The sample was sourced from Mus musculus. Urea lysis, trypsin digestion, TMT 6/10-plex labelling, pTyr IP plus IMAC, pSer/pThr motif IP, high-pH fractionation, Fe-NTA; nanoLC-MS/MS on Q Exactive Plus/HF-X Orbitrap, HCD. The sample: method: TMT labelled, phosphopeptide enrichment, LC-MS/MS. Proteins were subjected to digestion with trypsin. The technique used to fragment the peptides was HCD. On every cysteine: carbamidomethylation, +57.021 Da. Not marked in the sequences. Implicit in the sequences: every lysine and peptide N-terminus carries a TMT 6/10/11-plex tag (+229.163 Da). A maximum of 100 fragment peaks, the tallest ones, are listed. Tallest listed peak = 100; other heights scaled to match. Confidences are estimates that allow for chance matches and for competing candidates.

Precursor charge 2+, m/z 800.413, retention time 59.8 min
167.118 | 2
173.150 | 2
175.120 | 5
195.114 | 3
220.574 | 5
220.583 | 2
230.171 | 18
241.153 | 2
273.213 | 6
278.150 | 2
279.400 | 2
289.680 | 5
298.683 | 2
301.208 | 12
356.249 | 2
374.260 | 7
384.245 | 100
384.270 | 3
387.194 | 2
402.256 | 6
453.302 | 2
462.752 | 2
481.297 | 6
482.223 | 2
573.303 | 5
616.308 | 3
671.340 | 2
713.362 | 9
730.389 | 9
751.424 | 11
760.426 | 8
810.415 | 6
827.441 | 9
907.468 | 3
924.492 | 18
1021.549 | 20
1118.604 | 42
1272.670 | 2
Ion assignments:
m/z 175.120: y1 +R
m/z 730.389: y6
m/z 827.441: y7 +P
m/z 924.492: y8 +P
m/z 462.752: y8++
m/z 1021.549: y9 +P
m/z 1118.604: y10 +P
m/z 301.208: b1 +A
m/z 482.223: b2 +T(+79.97)
m/z 616.308: y5-NH3
m/z 713.362: y6-NH3
m/z 810.415: y7-NH3
m/z 907.468: y8-NH3
m/z 384.245: b2-H3PO4
m/z 481.297: b3-H3PO4
m/z 273.213: a1
m/z 751.424: precursor-H3PO4++
m/z 167.118: internal-PP-CO
m/z 195.114: internal-PP
m/z 230.171: intact tag
Likeliest peptide: AT(+79.97)PPPPPPPTYR [99%]
Modified residues: phosphorylation on T2; Explained intensity: 83%; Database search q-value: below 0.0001; Source protein: SH3-containing GRB2-like protein 3-interacting protein 1 (Sgip1, Q8VD37); Location: 408-419; Species: Mus musculus; Residues whose order the peaks leave open: P7-Y11